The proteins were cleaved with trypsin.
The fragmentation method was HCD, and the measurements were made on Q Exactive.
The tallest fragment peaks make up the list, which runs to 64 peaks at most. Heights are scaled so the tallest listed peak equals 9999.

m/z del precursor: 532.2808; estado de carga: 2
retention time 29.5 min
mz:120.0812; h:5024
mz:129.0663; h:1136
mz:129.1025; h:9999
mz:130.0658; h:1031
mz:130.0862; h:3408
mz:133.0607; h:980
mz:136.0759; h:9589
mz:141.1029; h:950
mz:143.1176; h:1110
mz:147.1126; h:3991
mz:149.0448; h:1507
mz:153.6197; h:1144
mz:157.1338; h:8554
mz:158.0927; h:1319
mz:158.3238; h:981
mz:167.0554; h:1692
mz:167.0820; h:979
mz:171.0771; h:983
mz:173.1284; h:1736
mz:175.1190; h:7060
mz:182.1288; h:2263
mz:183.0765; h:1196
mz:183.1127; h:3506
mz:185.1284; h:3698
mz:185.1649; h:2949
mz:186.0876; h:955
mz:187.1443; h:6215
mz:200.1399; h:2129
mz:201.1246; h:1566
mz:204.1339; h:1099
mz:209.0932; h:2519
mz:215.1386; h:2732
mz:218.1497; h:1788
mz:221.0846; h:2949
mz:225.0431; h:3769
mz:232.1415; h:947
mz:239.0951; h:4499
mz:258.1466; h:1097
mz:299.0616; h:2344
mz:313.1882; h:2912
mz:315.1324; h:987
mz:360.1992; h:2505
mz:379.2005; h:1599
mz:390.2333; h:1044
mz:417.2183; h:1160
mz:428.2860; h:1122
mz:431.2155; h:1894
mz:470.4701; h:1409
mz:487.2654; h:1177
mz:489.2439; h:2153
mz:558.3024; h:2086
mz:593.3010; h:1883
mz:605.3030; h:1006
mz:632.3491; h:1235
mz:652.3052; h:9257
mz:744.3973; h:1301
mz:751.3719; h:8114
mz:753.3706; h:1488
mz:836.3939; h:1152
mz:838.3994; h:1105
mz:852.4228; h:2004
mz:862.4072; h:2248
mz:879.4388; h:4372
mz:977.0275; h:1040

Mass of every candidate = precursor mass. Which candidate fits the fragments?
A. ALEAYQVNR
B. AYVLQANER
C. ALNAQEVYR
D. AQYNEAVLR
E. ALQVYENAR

Option E.

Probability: 0.99
Fragment matches: y1 (175.1190), y3 (360.1992), y4 (489.2439), y5 (652.3052), y6 (751.3719), y7 (879.4388), b2 (185.1284), b3 (313.1882), y1-NH3 (158.0927), y7-NH3 (862.4072), y7-H2O^2 (431.2155), a2 (157.1338), int. ENA (315.1324), imm. Y (136.0759)